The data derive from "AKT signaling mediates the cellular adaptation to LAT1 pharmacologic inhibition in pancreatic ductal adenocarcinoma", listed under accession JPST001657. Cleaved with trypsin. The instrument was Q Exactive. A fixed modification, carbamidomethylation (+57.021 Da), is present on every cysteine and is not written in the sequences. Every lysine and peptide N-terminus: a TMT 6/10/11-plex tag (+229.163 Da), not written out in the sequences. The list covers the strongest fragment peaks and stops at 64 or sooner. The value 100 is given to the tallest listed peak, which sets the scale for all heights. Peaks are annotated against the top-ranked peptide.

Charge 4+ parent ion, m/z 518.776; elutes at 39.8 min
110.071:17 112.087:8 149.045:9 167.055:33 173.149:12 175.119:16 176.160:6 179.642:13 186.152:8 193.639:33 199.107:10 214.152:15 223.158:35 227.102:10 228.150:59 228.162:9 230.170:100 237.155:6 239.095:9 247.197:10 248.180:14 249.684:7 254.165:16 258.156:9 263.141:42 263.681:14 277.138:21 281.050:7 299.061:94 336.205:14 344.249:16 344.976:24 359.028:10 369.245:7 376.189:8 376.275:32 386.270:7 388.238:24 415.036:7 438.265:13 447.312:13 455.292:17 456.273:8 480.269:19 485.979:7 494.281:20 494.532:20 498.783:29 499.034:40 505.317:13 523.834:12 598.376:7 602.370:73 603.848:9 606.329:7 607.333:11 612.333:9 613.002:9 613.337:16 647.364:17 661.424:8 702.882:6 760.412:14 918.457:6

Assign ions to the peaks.
mz,ion
376.28,y(1)
505.32,y(2)
602.37,y(3)
523.83,y(5)^2
603.85,y(6)^2
647.36,y(7)^2
760.41,y(9)^2
386.27,b(1)
193.64,b(1)^2
277.14,b(2)^2
702.88,y(8)-18^2
455.29,b(2)-98
228.15,b(2)-98^2
494.28,parent-98^4
918.46,int. PESCSK
112.09,Imm-R-17
230.17,intact tag
494.53,parent-98^4 iso1

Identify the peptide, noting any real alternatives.
- RS(+79.97)PESCSKPEK (firm)

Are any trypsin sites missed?
1 in total, after R1.

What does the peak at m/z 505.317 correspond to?
The m/z 505.317 peak is y(2), meaning the last 2 residues (EK), charge 1+.